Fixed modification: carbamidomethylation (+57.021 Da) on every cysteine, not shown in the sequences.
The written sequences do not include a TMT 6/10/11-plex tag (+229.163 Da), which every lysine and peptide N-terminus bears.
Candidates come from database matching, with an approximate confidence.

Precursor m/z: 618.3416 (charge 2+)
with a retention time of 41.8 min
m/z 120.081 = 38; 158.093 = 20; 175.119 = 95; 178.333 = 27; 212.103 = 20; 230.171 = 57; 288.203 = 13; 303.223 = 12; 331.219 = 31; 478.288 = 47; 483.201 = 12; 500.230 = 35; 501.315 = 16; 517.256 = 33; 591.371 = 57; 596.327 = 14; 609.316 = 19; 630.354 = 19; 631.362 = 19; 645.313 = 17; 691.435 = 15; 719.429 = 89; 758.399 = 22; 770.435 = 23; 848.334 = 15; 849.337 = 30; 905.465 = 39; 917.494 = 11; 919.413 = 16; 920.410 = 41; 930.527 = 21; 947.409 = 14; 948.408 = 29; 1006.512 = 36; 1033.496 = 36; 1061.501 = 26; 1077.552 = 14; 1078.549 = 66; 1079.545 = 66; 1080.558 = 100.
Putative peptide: TFIQPNMR - firm
PTMs: only the fixed ones; Chemical formula: C52[13C]4H91N14[15N]O14S; Calculated monoisotopic mass: 1234.6695 Da; Precursor mass error: -0.7 ppm; Explained intensity: 49%; From protein: Amidophosphoribosyltransferase (PPAT, Q06203); Observed mass: 1234.669 Da; Residues whose order the peaks leave open: P5-N6
Ion assignments: 120.081 imm F, 158.093 y1-NH3, 175.119 y1, 212.103 int. PN, 230.171 intact tag, 303.223 a1, 331.219 b1, 478.288 b2, 500.230 y4-NH3, 517.256 y4, 591.371 b3, 645.313 y5, 691.435 a4, 719.429 b4, 758.399 y6, 905.465 y7, 930.527 b6

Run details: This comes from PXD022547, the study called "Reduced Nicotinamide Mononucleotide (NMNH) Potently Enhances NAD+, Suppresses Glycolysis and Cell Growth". organism=Homo sapiens. The sample: material: cultured cells. The peptides come from proteins digested with trypsin. Instrument used: Orbitrap Fusion Lumos. Fragmentation used: HCD.